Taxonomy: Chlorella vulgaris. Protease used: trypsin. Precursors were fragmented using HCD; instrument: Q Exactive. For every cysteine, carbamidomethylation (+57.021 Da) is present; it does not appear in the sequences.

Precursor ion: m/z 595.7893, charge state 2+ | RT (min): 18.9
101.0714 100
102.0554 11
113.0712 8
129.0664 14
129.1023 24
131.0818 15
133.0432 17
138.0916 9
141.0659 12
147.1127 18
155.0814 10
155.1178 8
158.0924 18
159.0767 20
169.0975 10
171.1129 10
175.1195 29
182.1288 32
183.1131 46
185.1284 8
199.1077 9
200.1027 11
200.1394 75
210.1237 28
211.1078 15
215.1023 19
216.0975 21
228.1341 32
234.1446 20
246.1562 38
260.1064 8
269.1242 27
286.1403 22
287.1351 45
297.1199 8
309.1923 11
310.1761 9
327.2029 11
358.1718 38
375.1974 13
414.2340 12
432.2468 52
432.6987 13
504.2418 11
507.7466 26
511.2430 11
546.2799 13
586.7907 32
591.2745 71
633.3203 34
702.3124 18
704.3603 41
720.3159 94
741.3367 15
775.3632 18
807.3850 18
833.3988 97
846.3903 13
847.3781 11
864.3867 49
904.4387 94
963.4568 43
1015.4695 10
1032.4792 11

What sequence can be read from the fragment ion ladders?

With a charge of 2+, the precursor at m/z 595.7893 amounts to 1189.564 Da as a neutral molecule.

Starting from water plus a proton (19.018), the y series reads from the C-terminus:
y1 175.1195: +156.1017 = R
y2 246.1562: +71.0367 = A
y3 375.1974: +129.0412 = E
y4 504.2418: +129.0444 = E
y5 591.2745: +87.0327 = S
y6 720.3159: +129.0414 = E
y7 833.3988: +113.0829 = L/I
y8 904.4387: +71.0399 = A
Remaining mass between the last y ion and MH+: 286.13 = a gap, left open

b-ion series, N-terminus onward, starting at 1.007 (a proton):
b2 159.0767: +158.0694 = a gap (could be A + S, or G + T, in either order)
b3 287.1351: +128.0584 = Q
b4 358.1718: +71.0367 = A

That gives <gap 158.0694>QALESEEAR; these steps do not settle the rest. Mass does not tell L from I, so L stands for either.

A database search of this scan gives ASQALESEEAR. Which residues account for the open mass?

AS weighs 158.069, for the gap of 158.0694.
Peptide mass: 1189.557 Da (calculated).

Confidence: 0.90
Annotation: {"imm(Q)": 101.07, "imm(E)": 102.06, "a(2)+": 131.08, "b(2)-H2O+": 141.07, "y(1)-NH3+": 158.09, "b(2)+": 159.08, "y(1)+": 175.12, "internal AL": 185.13, "internal QA": 200.10, "internal SQ": 216.10, "y(2)+": 246.16, "b(3)-H2O+": 269.12, "b(3)+": 287.14, "b(4)+": 358.17, "y(3)+": 375.20, "y(4)+": 504.24, "y(9)-H2O++": 507.75, "y(5)+": 591.27, "y(6)-H2O+": 702.31, "y(6)+": 720.32, "y(7)+": 833.40, "y(8)+": 904.44, "y(9)-NH3+": 1015.47}